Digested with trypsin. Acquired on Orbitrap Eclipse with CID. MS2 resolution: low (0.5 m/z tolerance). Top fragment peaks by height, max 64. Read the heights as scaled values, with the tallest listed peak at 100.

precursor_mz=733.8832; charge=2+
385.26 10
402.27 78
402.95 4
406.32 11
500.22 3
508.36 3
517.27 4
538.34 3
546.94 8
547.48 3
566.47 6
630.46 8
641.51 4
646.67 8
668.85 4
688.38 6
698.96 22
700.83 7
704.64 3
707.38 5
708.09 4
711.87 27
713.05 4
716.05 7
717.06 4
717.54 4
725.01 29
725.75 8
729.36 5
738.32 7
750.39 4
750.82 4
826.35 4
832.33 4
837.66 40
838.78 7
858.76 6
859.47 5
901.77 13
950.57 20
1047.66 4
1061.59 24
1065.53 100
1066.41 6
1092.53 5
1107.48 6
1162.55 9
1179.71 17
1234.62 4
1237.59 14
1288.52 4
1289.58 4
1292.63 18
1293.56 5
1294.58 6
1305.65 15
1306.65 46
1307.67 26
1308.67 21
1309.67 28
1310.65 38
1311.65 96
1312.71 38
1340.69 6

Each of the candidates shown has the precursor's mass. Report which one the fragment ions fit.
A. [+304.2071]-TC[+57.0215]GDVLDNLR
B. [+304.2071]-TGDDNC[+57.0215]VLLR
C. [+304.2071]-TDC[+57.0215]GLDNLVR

The answer is [+304.2071]-TC[+57.0215]GDVLDNLR, option A.

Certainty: very high
Explained peaks: y3-NH3 at 385.26; y3 at 402.27; b1 at 406.32; y4 at 517.27; a2 at 538.34; b2 at 566.47; y5 at 630.46; precursor-H2O(2+) at 725.01; y6 at 729.36; b4 at 738.32; b5 at 837.66; b5+i at 838.78; y8 at 901.77; b6 at 950.57; b7-H2O at 1047.66; y9 at 1061.59; b7 at 1065.53; b7+i at 1066.41; b8-NH3 at 1162.55; b8 at 1179.71; b9 at 1292.63; b9+i at 1293.56